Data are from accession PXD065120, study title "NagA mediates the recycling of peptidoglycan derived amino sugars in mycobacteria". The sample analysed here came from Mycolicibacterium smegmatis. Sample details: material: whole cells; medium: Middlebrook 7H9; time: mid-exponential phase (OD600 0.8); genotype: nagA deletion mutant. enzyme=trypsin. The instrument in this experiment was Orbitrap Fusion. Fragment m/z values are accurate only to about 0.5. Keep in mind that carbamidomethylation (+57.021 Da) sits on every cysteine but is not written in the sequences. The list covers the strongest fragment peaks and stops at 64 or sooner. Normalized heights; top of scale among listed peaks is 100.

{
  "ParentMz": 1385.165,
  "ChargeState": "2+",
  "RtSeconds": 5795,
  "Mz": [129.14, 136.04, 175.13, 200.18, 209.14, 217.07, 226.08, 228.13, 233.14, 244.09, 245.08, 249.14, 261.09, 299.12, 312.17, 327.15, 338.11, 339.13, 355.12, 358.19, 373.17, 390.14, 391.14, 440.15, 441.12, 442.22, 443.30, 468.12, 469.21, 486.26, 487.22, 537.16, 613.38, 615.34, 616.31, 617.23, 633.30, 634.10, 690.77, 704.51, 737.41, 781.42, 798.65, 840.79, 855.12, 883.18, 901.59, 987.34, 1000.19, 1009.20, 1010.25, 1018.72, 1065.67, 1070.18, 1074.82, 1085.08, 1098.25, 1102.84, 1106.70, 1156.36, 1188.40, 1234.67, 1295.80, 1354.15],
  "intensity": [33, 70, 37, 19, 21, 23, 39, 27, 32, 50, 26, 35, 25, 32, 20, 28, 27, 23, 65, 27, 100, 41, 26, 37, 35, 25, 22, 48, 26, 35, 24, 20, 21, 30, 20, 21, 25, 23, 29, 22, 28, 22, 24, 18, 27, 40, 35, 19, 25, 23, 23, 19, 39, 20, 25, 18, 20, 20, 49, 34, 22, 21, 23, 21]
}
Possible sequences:
1) ENEIM(ox)PIQIRPHPYEFSLYYDV (prob. 90%)
Modified residues: oxidation on M5
Molecular formula: C128H185N29O38S
Matched intensity: 27%
Bond coverage: 6 of 21
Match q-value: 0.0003
Species: Mycolicibacterium smegmatis
Stretches of unproven order: E1-N2, P6-H12, P13-Y20, D21-V22
Matched peaks:
233.14 → y2
1295.80 → y10
244.09 → b2
373.17 → b3
486.26 → b4
633.30 → b5
226.08 → b2-18
355.12 → b3-18
468.12 → b4-18
615.34 → b5-18
136.04 → immonium Y